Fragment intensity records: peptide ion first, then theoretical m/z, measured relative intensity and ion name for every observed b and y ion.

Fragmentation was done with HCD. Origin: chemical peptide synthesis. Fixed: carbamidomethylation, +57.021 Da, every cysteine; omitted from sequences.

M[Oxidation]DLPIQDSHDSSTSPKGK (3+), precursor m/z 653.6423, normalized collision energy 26
147.113, 1% (y1)
204.134, 1% (y2)
263.070, 20% (b2)
376.154, 23% (b3)
429.282, 2% (y4)
473.206, 1% (b4)
516.314, 1% (y5)
565.775, 3% (y11++)
584.751, 1% (b10++)
586.291, 1% (b5)
617.362, 1% (y6)
623.289, 3% (y12++)
687.318, 5% (y13++)
704.394, 1% (y7)
714.349, 1% (b6)
743.860, 4% (y14++)
791.426, 2% (y8)
792.387, 100% (y15++)
829.376, 1% (b7)
848.929, 13% (y16++)
906.442, 7% (y17++)
906.453, 7% (y9)
916.408, 1% (b8)
1043.512, 1% (y10)
1130.544, 1% (y11)
1245.571, 1% (y12)
1373.629, 1% (y13)

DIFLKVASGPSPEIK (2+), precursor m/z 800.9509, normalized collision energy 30
147.113, 16% (y1)
229.118, 42% (b2)
260.197, 22% (y2)
376.187, 100% (b3)
486.292, 33% (y4)
489.271, 29% (b4)
556.819, 19% (y11++)
613.361, 13% (y12++)
617.366, 5% (b5)
670.377, 13% (y6)
671.356, 2% (b13++)
686.895, 30% (y13++)
716.434, 33% (b6)
727.398, 27% (y7)
743.437, 12% (y14++)
787.471, 17% (b7)
814.430, 45% (y8)
874.503, 5% (b8)
885.468, 79% (y9)
931.525, 5% (b9)
984.536, 93% (y10)
1112.631, 47% (y11)
1115.609, 7% (b11)
1225.715, 18% (y12)
1341.705, 12% (b13)
1372.783, 7% (y13)
1454.789, 5% (b14)

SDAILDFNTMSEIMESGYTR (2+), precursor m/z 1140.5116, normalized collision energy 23
175.119, 9% (y1)
274.103, 45% (b3)
276.167, 15% (y2)
387.187, 83% (b4)
439.230, 10% (y3)
496.251, 34% (y4)
500.271, 51% (b5)
583.283, 87% (y5)
615.298, 38% (b6)
712.326, 63% (y6)
762.367, 53% (b7)
843.367, 100% (y7)
876.410, 23% (b8)
947.422, 49% (y16++)
956.451, 54% (y8)
977.457, 35% (b9)
1003.964, 15% (y17++)
1085.493, 15% (y9)
1108.498, 49% (b10)
1172.525, 89% (y10)
1303.566, 40% (y11)
1404.613, 40% (y12)
1437.657, 24% (b13)
1518.656, 57% (y13)
1780.752, 10% (y15)
1893.836, 9% (y16)

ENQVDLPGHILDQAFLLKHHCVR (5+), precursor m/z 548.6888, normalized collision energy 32
175.119, 10% (y1)
244.093, 12% (b2)
286.142, 25% (y4++)
354.672, 28% (y5++)
354.871, 9% (y8+++)
372.151, 7% (b3)
403.894, 15% (y9+++)
418.719, 17% (y6++)
427.573, 6% (y10+++)
434.218, 11% (y3)
475.261, 20% (y7++)
531.803, 46% (y8++)
571.277, 34% (y4)
605.337, 73% (y9++)
629.677, 19% (y15+++)
640.856, 23% (y10++)
648.684, 9% (y16+++)
666.333, 7% (b12++)
681.035, 100% (y17+++)
704.885, 14% (y11++)
708.336, 45% (y5)
718.730, 8% (y18+++)
762.399, 19% (y12++)
818.941, 34% (y13++)
836.431, 17% (y6)
875.483, 25% (y14++)

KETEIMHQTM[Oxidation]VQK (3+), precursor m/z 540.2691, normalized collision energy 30
147.113, 57% (y1)
258.145, 29% (b2)
275.171, 13% (y2)
374.240, 8% (y3)
435.213, 19% (b7++)
444.224, 28% (y7++)
499.242, 24% (b8++)
509.744, 18% (y8++)
549.766, 13% (b9++)
566.286, 13% (y9++)
601.319, 19% (b5)
622.323, 42% (y5)
623.284, 46% (b10++)
630.807, 18% (y10++)
672.818, 29% (b11++)
681.331, 100% (y11++)
732.360, 38% (b6)
736.847, 43% (b12++)
745.853, 76% (y12++)
750.381, 37% (y6)
869.419, 20% (b7)
887.440, 21% (y7)
1018.481, 9% (y8)

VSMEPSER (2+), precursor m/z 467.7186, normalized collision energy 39
175.119, 33% (y1)
187.108, 13% (b2)
244.627, 7% (y4++)
304.162, 6% (y2)
374.668, 1% (y6++)
391.194, 7% (y3)
488.246, 100% (y4)
617.289, 18% (y5)
748.329, 25% (y6)
835.361, 40% (y7)

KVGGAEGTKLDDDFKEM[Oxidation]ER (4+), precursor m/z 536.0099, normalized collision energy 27
175.119, 5% (y1)
228.171, 5% (b2)
304.162, 1% (y2)
354.671, 9% (y5++)
413.251, 2% (b5)
428.205, 100% (y6++)
451.197, 3% (y3)
471.274, 2% (b10++)
481.226, 4% (y11+++)
485.719, 12% (y7++)
528.788, 10% (b11++)
533.915, 15% (y13+++)
542.293, 6% (b6)
543.232, 12% (y8++)
580.240, 22% (y4)
586.301, 8% (b12++)
600.609, 2% (y15+++)
600.745, 7% (y9++)
619.616, 6% (y16+++)
638.623, 84% (y17+++)
643.815, 56% (b13++)
657.288, 16% (y10++)
671.646, 55% (y18+++)
700.362, 6% (b8)
708.334, 6% (y5)
717.349, 6% (b14++)
721.335, 4% (y11++)
800.370, 8% (y13++)
828.457, 3% (b9)
864.891, 2% (y14++)
928.920, 1% (y16++)
957.431, 5% (y17++)

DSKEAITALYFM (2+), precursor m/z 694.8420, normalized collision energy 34
150.058, 32% (y1)
203.066, 1% (b2)
297.127, 100% (y2)
331.161, 3% (b3)
373.190, 3% (b7++)
408.709, 10% (b8++)
460.204, 12% (b4)
465.251, 5% (b9++)
531.241, 15% (b5)
644.325, 17% (b6)
745.359, 9% (y6)
745.373, 9% (b7)
816.410, 45% (b8)
858.443, 1% (y7)
929.480, 35% (y8)
929.494, 35% (b9)
1092.557, 12% (b10)
1239.626, 1% (b11)

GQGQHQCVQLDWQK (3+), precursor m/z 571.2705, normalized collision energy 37
147.113, 42% (y1)
186.087, 76% (b2)
243.109, 6% (b3)
275.171, 48% (y2)
318.646, 9% (b6++)
461.251, 100% (y3)
508.226, 20% (b5)
576.278, 88% (y4)
602.793, 5% (y9++)
636.285, 31% (b6)
671.322, 20% (y10++)
689.362, 85% (y5)
763.862, 6% (y12++)
796.315, 25% (b7)
817.420, 45% (y6)
895.384, 15% (b8)
916.489, 18% (y7)
1076.519, 8% (y8)

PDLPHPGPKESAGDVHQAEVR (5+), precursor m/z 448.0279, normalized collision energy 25
175.119, 22% (y1)
213.087, 30% (b2)
274.187, 39% (y2)
280.645, 51% (b5++)
326.171, 14% (b3)
356.854, 11% (b10+++)
357.682, 16% (b7++)
370.196, 25% (y6++)
385.865, 7% (b11+++)
403.230, 14% (y3)
419.730, 78% (y7++)
423.224, 26% (b4)
466.893, 47% (b14+++)
470.256, 11% (b9++)
474.267, 45% (y4)
477.244, 18% (y8++)
505.754, 64% (y9++)
508.258, 30% (y14+++)
527.266, 24% (y15+++)
541.273, 28% (y10++)
545.602, 13% (b16+++)
559.617, 100% (y16+++)
560.283, 76% (b5)
584.789, 42% (y11++)
602.326, 63% (y5)
637.654, 34% (y18+++)
642.323, 10% (b13++)
649.310, 10% (y12++)
699.836, 23% (b14++)
749.370, 13% (b15++)
838.921, 14% (y16++)

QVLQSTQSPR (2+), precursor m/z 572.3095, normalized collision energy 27
175.119, 4% (y1)
228.134, 47% (b2)
272.172, 19% (y2)
341.218, 26% (b3)
359.204, 25% (y3)
402.204, 9% (y7++)
458.746, 14% (y8++)
469.277, 5% (b4)
487.262, 18% (y4)
556.309, 2% (b5)
588.310, 27% (y5)
675.342, 92% (y6)
803.401, 63% (y7)
872.447, 2% (b8)
916.485, 100% (y8)
1015.553, 5% (y9)

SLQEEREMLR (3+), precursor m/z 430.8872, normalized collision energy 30
175.119, 11% (y1)
201.123, 7% (b2)
288.203, 2% (y2)
329.182, 1% (b3)
352.697, 5% (y5++)
417.219, 15% (y6++)
419.243, 3% (y3)
481.740, 19% (y7++)
545.769, 100% (y8++)
548.286, 3% (y4)
602.311, 13% (y9++)

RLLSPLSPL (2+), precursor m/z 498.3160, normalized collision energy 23
132.102, 1% (y1)
229.155, 100% (y2)
270.192, 1% (b2)
284.184, 1% (b5++)
316.187, 13% (y3)
340.726, 1% (b6++)
383.277, 1% (b3)
384.242, 3% (b7++)
432.769, 2% (b8++)
470.309, 3% (b4)
526.324, 2% (y5)
567.361, 1% (b5)
613.356, 1% (y6)
680.445, 14% (b6)
726.440, 1% (y7)
767.477, 66% (b7)

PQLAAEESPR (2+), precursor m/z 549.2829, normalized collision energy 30
175.119, 3% (y1)
226.119, 79% (b2)
272.172, 5% (y2)
339.203, 24% (b3)
359.204, 9% (y3)
410.240, 8% (b4)
436.727, 1% (y8++)
481.277, 2% (b5)
488.246, 12% (y4)
500.757, 2% (y9++)
610.320, 1% (b6)
617.289, 15% (y5)
688.326, 31% (y6)
739.362, 1% (b7)
759.363, 63% (y7)
872.447, 100% (y8)
1000.506, 17% (y9)